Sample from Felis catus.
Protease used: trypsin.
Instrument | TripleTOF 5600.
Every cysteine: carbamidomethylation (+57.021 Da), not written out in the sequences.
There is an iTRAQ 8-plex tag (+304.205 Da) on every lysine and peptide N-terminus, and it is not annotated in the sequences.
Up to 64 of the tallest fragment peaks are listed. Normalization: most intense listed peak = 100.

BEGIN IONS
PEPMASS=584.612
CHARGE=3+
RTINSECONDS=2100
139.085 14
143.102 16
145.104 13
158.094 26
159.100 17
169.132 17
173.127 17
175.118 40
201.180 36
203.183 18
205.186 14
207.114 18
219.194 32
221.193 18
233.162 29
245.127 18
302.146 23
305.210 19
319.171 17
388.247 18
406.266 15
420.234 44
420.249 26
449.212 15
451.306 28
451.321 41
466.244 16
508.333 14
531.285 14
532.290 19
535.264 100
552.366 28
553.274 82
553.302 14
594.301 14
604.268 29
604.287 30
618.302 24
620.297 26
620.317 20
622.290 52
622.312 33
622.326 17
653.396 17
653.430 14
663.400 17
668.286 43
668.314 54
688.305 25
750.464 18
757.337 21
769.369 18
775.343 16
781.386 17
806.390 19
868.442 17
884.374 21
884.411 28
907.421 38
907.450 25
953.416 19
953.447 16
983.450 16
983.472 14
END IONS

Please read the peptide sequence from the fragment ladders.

Converting the precursor at m/z 584.612 (3+) to neutral mass gives 1750.814 Da.

The y ions, taken from the C-terminus, build up from water plus a proton (19.018):
y1 175.118: +156.100 = R
y3 319.171: +144.053 = a gap that could be G + S
y4 466.244: +147.073 = F
y5 553.274: +87.030 = S
y6 668.286: +115.012 = D
y7 781.386: +113.100 = L/I
y9 983.450: +202.064 = a gap that could be A + M, or D + S
Subtracting the last y ion from MH+: 768.37 = a stretch of undetermined residues

b series, N-terminal end first, starting from the mass of a proton (1.007):
b1 420.234: +419.227 = D with the terminal +304.21
b2 535.264: +115.030 = D
b3 622.290: +87.026 = S
b4 769.369: +147.079 = F
b5 884.411: +115.042 = D

From b 884.411, y 781.386 and the neutral mass: 87.03 = S

Sequence with mass gaps: DDSFDSLDSF{144.053}R. Leu and Ile weigh the same, so both are written L.

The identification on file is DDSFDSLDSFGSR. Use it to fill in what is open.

GS weighs 144.053, for the gap of 144.053.
Peptide mass: 1750.795 Da (calculated).

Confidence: firm
Matched peaks: [(158.094, "y1-NH3"), (175.118, "y1"), (245.127, "y2-NH3"), (302.146, "y3-NH3"), (305.210, "cleaved tag"), (319.171, "y3"), (420.234, "b1"), (449.212, "y4-NH3"), (466.244, "y4"), (535.264, "b2"), (553.274, "y5"), (594.301, "a3"), (604.287, "b3-H2O"), (622.290, "b3"), (668.286, "y6"), (769.369, "b4"), (781.386, "y7"), (884.411, "b5"), (953.416, "b6-H2O"), (983.450, "y9")]